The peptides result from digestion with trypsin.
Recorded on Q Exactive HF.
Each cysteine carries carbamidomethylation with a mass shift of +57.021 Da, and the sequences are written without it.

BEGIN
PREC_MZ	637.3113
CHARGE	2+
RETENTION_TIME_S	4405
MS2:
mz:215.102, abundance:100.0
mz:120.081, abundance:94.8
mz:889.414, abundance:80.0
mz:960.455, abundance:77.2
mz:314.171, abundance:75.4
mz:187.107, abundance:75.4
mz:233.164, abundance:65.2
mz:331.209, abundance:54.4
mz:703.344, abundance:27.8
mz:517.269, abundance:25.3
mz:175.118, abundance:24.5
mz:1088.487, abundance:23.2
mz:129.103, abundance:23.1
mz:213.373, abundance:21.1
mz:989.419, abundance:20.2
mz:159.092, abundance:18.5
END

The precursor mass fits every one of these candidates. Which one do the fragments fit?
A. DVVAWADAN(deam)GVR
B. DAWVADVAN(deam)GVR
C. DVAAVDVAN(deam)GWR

A, that is, DVVAWADAN(deam)GVR. Matched b and y ions: 8 for A, 3 for B and 3 for C.

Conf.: very high, 98%
Interpreted peaks: 159.09 imm W, 175.12 y1+, 187.11 a2+, 215.10 b2+, 314.17 b3+, 331.21 y3+, 517.27 y5+, 703.34 y7+, 889.41 y8+, 960.46 y9+